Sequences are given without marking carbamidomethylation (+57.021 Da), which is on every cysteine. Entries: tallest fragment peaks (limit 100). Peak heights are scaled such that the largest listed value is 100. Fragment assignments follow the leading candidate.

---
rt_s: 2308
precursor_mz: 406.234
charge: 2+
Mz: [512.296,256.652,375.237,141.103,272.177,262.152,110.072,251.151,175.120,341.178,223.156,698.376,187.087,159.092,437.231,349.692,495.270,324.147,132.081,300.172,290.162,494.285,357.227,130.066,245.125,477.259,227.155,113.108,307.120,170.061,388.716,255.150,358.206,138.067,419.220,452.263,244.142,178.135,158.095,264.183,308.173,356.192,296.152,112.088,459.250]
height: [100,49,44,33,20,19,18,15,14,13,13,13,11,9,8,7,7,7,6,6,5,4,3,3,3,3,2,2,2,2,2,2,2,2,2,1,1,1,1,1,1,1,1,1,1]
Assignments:
mz,ion
110.072,immonium H
112.088,immonium R-NH3
158.095,y1-NH3
159.092,immonium W
175.120,y1
223.156,HI-CO internal
244.142,y2-H2O
245.125,y2-NH3
251.151,HI internal
256.652,y4++
262.152,y2
272.177,a2
296.152,WH-CO internal
300.172,b2
324.147,WH internal
341.178,y5-NH3++
349.692,y5++
357.227,y3-H2O
358.206,y3-NH3
375.237,y3
419.220,b3-H2O
437.231,b3
494.285,y4-H2O
495.270,y4-NH3
512.296,y4
698.376,y5
Putative IDs:
1. LWHISR: 99%
Molecular formula: C38H58N12O8
Theoretical neutral mass: 810.4501 Da
Intensity explained: 82%
Backbone bonds with an ion: 5 of 5
Stretches of unproven order: none

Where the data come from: Sample from Homo sapiens. Enzyme used for proteolysis: trypsin. Fragmentation type: HCD.